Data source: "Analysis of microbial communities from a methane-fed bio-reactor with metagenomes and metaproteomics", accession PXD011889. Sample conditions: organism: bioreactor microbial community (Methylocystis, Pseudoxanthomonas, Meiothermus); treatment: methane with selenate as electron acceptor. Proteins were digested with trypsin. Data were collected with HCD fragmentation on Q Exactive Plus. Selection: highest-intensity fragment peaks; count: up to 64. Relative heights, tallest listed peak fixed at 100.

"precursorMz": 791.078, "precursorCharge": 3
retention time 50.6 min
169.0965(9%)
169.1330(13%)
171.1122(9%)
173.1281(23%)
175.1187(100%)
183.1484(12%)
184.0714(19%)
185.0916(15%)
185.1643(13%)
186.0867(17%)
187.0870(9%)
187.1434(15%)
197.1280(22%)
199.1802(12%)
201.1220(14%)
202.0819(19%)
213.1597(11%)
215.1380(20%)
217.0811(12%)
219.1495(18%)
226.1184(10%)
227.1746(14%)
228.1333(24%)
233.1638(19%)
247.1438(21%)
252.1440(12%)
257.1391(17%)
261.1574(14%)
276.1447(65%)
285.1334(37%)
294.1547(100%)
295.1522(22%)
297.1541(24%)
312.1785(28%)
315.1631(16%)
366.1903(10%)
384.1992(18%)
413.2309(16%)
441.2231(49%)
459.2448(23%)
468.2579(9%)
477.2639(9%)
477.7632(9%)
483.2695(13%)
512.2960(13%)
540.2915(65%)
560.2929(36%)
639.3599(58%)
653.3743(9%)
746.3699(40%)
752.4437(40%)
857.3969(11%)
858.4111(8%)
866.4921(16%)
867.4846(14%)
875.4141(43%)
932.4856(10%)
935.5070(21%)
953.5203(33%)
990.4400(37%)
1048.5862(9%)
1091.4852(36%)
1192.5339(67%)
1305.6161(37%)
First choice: GVHFVVLNSILTTDEWTFHR
P(correct): 99%
Modifications: none | Chemical formula: C110H163N29O30 | Calculated mass: 2370.2121 Da | Observed mass: 2370.212 Da
Assignments:
- 173.1281: internal SI-CO
- 175.1187: y(1)
- 184.0714: internal NS-H2O
- 185.1643: internal VL-CO
- 187.1434: internal LT-CO
- 197.1280: internal LT-H2O
- 199.1802: internal IL-CO
- 201.1220: internal SI
- 202.0819: internal NS
- 213.1597: internal VL
- 215.1380: internal LT
- 217.0811: internal TD
- 219.1495: internal FV-CO
- 227.1746: internal IL
- 228.1333: internal LN
- 247.1438: internal FV
- 257.1391: internal HF-CO
- 276.1447: b(3)-H2O
- 285.1334: internal HF
- 294.1547: b(3)
- 295.1522: y(2)-NH3
- 297.1541: internal LNS-H2O
- 312.1785: y(2)
- 315.1631: internal LNS
- 384.1992: internal VHF
- 413.2309: a(4)
- 441.2231: b(4)
- 459.2448: y(3)
- 468.2579: b(9)-H2O^2+
- 477.2639: b(9)^2+
- 477.7632: b(9)^2+ isotope
- 483.2695: internal VHFV
- 512.2960: a(5)
- 540.2915: b(5)
- 560.2929: y(4)
- 639.3599: b(6)
- 746.3699: y(5)
- 752.4437: b(7)
- 857.3969: y(6)-H2O
- 866.4921: b(8)
- 875.4141: y(6)
- 935.5070: b(9)-H2O
- 953.5203: b(9)
- 990.4400: y(7)
- 1048.5862: b(10)-H2O
- 1091.4852: y(8)
- 1192.5339: y(9)
- 1305.6161: y(10)